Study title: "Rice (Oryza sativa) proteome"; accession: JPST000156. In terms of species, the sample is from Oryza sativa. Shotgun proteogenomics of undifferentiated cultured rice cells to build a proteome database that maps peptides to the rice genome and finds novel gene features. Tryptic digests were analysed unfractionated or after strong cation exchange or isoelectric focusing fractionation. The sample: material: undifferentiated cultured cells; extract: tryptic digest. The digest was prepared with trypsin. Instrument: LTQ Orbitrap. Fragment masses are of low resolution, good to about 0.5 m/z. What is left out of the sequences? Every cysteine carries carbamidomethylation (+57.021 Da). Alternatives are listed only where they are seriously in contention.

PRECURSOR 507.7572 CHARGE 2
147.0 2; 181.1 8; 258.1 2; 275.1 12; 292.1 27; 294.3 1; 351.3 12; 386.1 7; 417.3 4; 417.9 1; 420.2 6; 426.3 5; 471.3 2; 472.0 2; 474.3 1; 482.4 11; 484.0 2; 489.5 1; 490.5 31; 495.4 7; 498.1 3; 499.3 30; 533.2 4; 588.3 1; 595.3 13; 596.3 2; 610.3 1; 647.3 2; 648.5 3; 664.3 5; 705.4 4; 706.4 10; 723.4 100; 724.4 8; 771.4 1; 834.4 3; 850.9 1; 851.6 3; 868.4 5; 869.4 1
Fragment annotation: 147.0 [y_1], 294.3 [y_2], 351.3 [y_3], 482.4 [y_4], 595.3 [y_5], 723.4 [y_6], 851.6 [y_7], 426.3 [y_7^2], 292.1 [b_2], 420.2 [b_3], 533.2 [b_4], 664.3 [b_5], 868.4 [b_7], 705.4 [y_6-H2O], 706.4 [y_6-NH3], 834.4 [y_7-NH3], 275.1 [b_2-NH3], 596.3 [y_5 M+1], 724.4 [y_6 M+1], 869.4 [b_7 M+1]
Peptide: YQQLMGFK
Estimated confidence: 99%
Next best: none close
Modifications: none
Monoisotopic mass: 1013.5004 Da
Bonds covered: 7 of 7
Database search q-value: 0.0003
Measured neutral mass: 1013.500 Da